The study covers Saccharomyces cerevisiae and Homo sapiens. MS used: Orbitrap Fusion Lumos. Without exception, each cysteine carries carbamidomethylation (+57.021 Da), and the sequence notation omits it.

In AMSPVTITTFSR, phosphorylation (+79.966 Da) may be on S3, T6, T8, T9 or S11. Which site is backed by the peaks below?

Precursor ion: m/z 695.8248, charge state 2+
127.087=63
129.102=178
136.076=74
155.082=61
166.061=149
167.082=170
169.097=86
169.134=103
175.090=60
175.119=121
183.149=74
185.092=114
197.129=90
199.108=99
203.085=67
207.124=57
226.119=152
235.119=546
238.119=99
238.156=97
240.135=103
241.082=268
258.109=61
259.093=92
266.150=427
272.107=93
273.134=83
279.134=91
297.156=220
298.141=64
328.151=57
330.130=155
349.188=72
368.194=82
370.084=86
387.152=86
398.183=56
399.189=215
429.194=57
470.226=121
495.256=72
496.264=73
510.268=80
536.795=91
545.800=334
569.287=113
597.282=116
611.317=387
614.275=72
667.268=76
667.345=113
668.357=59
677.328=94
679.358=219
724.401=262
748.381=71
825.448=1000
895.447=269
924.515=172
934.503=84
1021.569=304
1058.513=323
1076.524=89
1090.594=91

Agreement with y7 at 825.448, y8 at 924.515 and y9 at 1021.569 is found for S3 but not for T6. When tested against y6 at 724.401, y7 at 825.448 and y9 at 1021.569, the placement at S3 holds and the placement at T8 does not. The assignment to S3 agrees with y6 at 724.401, y7 at 825.448 and y9 at 1021.569, while the assignment to T9 does not. The site of modification is S3; the peptide is AMS(+79.97)PVTITTFSR.

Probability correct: 99%
Interpreted peaks: y1 (175.119); y4 (510.268); y5 (611.317); y6 (724.401); y7 (825.448); y8 (924.515); y9 (1021.569); b2 (203.085); b3 (370.084); y10-H3PO4 (1090.594); y10-H3PO4^2+ (545.800); b3-H3PO4 (272.107); a2 (175.090)